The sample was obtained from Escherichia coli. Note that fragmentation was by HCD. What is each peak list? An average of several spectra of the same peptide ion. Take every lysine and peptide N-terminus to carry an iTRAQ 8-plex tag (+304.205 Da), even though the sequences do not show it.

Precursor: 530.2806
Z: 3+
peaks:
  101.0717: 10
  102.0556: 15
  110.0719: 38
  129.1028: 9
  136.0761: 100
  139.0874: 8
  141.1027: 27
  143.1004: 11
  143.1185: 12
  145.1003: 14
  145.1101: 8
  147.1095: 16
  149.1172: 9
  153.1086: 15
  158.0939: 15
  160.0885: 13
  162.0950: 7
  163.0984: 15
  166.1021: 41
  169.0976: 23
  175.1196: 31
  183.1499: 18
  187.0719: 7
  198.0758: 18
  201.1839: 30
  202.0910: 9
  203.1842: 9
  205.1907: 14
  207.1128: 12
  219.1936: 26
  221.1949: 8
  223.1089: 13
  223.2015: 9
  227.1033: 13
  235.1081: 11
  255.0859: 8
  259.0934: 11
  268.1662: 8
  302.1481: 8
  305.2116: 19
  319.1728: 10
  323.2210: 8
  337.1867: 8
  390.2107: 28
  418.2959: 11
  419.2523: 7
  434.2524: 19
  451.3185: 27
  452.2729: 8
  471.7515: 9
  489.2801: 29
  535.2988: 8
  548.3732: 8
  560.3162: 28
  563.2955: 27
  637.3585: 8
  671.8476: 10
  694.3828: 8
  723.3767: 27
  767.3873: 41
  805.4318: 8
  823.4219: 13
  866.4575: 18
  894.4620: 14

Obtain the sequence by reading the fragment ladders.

The neutral mass of the precursor (m/z 530.2806, 3+) is 1587.820 Da.

From the C-terminus, the y series, with water plus one proton (19.018) as its origin:
y1 175.1196: +156.1018 = R
y3 319.1728: +144.0532 = tentatively G + S, order unknown
y4 390.2107: +71.0379 = A
y5 489.2801: +99.0694 = V
y6 560.3162: +71.0361 = A
y7 723.3767: +163.0605 = Y
Remainder from the last y ion to MH+: 865.45 = residues left unassigned

Starting from a proton (1.007), the b series reads from the N-terminus:
b1 434.2524: +433.2451 = E with the terminal +304.21
b2 563.2955: +129.0431 = E
b4 767.3873: +204.0918 = tentatively F + G, order unknown
b5 866.4575: +99.0702 = V

That gives EE<gap 204.0918>VYAVA<gap 144.0532>R; these steps do not settle the rest.

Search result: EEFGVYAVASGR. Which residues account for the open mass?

204.0918: FG, 204.090 by calculation
144.0532: SG, 144.053 by calculation
Peptide mass: 1587.820 Da (calculated).

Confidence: 99%
Assignments: [(102.0556, "imm(E)"), (136.0761, "imm(Y)"), (158.0939, "y1-NH3"), (160.0885, "y3^2"), (175.1196, "y1"), (302.1481, "y3-NH3"), (305.2116, "cleaved tag"), (319.1728, "y3"), (390.2107, "y4"), (434.2524, "b1"), (489.2801, "y5"), (535.2988, "a2"), (560.3162, "y6"), (563.2955, "b2"), (723.3767, "y7"), (767.3873, "b4"), (805.4318, "y8-NH3"), (866.4575, "b5")]